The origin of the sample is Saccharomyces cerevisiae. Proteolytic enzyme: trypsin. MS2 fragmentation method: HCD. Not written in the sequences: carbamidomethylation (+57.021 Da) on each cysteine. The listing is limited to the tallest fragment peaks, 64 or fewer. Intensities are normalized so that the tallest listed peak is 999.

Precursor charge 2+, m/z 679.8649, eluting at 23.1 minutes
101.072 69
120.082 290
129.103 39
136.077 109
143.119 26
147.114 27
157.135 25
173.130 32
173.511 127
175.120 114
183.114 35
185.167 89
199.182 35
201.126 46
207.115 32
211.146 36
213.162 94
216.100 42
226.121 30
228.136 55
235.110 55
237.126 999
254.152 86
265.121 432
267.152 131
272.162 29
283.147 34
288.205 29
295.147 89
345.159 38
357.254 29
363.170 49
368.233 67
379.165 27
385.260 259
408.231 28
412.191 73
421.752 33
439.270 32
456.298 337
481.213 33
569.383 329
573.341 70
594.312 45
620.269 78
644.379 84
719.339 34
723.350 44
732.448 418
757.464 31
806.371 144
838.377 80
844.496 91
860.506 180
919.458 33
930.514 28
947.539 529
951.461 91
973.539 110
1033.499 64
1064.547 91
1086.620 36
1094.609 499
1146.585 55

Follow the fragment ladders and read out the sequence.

The neutral mass of the precursor (m/z 679.8649, 2+) is 1357.715 Da.

y series, read from the C-terminus, starting from water plus a proton (19.018):
y1 175.120: +156.102 = R
y2 288.205: +113.085 = L/I
y3 385.260: +97.055 = P
y4 456.298: +71.038 = A
y5 569.383: +113.085 = L/I
y6 732.448: +163.065 = Y
y7 860.506: +128.058 = Q
y8 947.539: +87.033 = S
y9 1094.609: +147.070 = F
Step from the last y ion to MH+: 264.11 = a gap that may be T + Y (this step gives no order)

b series, N-terminal residue first, counted from a proton (1.007):
b2 265.121: +264.114 = a gap that may be T + Y (this step gives no order)
b3 412.191: +147.070 = F

Sequence with mass gaps: <264.114>FSQYLAPLR. Each L may be isoleucine.

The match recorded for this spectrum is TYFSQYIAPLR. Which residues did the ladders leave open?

264.114: TY, 264.111 by calculation
Whole peptide: calculated 1357.703 Da, measured 1357.715.

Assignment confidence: 99%
Assigned peaks: 237.126 a2+, 947.539 y8+, 1094.609 y9+, 265.121 b2+, 732.448 y6+, 456.298 y4+, 569.383 y5+, 120.082 imm(F), 385.260 y3+, 860.506 y7+, 175.120 y1+, 136.077 imm(Y), 412.191 b3+, 101.072 imm(Q), 368.233 y3-NH3+, 235.110 int(FS), 363.170 int(FSQ), 216.100 int(SQ), 345.159 int(FSQ-H2O), 211.146 int(PL), 481.213 b4-H2O+, 439.270 y4-NH3+, 207.115 int(FS-CO), 288.205 y2+, 930.514 y8-NH3+, 379.165 int(SQY)